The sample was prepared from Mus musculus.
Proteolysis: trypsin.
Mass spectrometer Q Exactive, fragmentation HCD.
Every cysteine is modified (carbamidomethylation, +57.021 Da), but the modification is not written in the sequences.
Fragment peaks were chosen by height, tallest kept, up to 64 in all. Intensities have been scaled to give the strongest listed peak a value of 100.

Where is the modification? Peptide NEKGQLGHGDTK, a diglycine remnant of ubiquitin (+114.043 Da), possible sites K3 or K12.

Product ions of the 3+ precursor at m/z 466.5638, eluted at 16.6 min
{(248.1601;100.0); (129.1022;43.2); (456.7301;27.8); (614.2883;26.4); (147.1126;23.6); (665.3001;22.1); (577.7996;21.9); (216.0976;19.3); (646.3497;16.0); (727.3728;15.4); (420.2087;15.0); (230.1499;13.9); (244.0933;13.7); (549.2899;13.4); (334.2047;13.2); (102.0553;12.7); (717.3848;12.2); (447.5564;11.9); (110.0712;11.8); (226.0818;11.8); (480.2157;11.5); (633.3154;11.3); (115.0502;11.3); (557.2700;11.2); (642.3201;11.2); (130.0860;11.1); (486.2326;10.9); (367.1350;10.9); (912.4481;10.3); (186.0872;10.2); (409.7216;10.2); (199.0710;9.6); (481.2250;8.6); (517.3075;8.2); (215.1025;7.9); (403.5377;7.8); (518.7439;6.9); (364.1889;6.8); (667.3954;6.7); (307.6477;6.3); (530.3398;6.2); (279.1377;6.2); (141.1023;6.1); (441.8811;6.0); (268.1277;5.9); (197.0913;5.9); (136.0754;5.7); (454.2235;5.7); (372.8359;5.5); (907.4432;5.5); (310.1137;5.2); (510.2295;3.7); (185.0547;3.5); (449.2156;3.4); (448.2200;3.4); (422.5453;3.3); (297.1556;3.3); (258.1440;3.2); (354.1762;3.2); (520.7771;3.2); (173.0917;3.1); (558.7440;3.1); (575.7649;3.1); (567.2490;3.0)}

Ion(s) y_2 at 248.1601, y_9²⁺ at 456.7301 and y_6 at 614.2883: match for K3, no match for K12. Answer: K3 (NEK(+114.04)GQLGHGDTK).

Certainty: very strong, 99%
Assignments:
  248.1601 y_2
  129.1022 y_1-H2O
  456.7301 y_9²⁺
  614.2883 y_6
  147.1126 y_1
  577.7996 y_10²⁺
  216.0976 a_2
  727.3728 y_7
  420.2087 y_4
  230.1499 y_2-H2O
  244.0933 b_2
  102.0553 E immonium
  110.0712 H immonium
  226.0818 b_2-H2O
  633.3154 y_11-H2O²⁺
  557.2700 y_5
  642.3201 y_11²⁺
  130.0860 y_1-NH3
  486.2326 b_3
  367.1350 internal GHGD
  912.4481 y_9
  186.0872 internal GQ
  481.2250 b_8-NH3²⁺
  364.1889 y_7²⁺
  307.6477 y_6²⁺
  279.1377 y_5²⁺
  310.1137 internal HGD
  448.2200 y_9-NH3²⁺
  173.0917 y_3-H2O²⁺
  575.7649 b_10²⁺
  567.2490 b_10-NH3²⁺